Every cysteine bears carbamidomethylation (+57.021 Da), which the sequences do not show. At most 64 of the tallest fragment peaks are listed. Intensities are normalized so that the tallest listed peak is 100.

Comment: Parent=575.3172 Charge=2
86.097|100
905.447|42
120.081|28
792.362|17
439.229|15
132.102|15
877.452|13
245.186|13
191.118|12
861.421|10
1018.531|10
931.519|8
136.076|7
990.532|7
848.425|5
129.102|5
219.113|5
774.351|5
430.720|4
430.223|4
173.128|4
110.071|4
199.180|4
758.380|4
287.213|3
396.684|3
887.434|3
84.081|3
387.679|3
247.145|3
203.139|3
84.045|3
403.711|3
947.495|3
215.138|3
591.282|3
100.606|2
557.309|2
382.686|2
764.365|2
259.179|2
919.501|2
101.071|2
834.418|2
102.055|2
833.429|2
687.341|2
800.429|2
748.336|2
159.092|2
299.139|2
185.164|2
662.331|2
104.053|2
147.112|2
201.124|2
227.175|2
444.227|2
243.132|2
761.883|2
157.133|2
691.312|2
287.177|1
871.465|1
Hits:
1. AFSDRNTLII [almost certain]
Modified residues: none | Molecular formula: C51H84N14O16 | Mass error: +0.8 ppm | Matched intensity: 68% | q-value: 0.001 | Protein match: Complement C3 (C3, P01024) | Protein positions: 1437-1446 | Neutral mass: 1148.620 Da | Specificity: one end was not made by the enzyme
Marked peaks:
86.097|100 <L/I immonium>
905.447|42 <b8>
120.081|28 <F immonium>
792.362|17 <b7>
439.229|15 <?>
132.102|15 <y1>
877.452|13 <a8>
245.186|13 <y2>
191.118|12 <a2>
861.421|10 <?>
1018.531|10 <b9>
931.519|8 <y8>
136.076|7 <?>
990.532|7 <a9>
848.425|5 <?>
129.102|5 <?>
219.113|5 <b2>
774.351|5 <b7-H2O>
430.720|4 <?>
430.223|4 <?>
173.128|4 <?>
110.071|4 <?>
199.180|4 <?>
758.380|4 <?>
287.213|3 <?>
396.684|3 <b7^2+>
887.434|3 <b8-H2O>
84.081|3 <?>
387.679|3 <b7-H2O^2+>
247.145|3 <?>
203.139|3 <?>
84.045|3 <?>
403.711|3 <?>
947.495|3 <?>
215.138|3 <internal TL>
591.282|3 <?>
100.606|2 <?>
557.309|2 <?>
382.686|2 <?>
764.365|2 <a7>
259.179|2 <?>
919.501|2 <?>
101.071|2 <?>
834.418|2 <?>
102.055|2 <?>
833.429|2 <?>
687.341|2 <?>
800.429|2 <?>
748.336|2 <?>
159.092|2 <?>
299.139|2 <?>
185.164|2 <?>
662.331|2 <?>
104.053|2 <?>
147.112|2 <?>
201.124|2 <?>
227.175|2 <y2-H2O>
444.227|2 <b8-H2O^2+>
243.132|2 <?>
761.883|2 <?>
157.133|2 <?>
691.312|2 <b6>
287.177|1 <?>
871.465|1 <?>

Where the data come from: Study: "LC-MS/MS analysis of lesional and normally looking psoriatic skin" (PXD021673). Organism of origin: Homo sapiens. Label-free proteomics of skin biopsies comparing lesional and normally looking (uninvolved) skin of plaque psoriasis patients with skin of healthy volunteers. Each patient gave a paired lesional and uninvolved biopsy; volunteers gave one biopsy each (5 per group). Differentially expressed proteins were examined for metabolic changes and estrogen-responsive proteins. Experimental condition: material: healthy skin; clinical group: healthy volunteer. Enzymatic digestion was performed using trypsin. MS instrument: Q Exactive | fragmentation: HCD.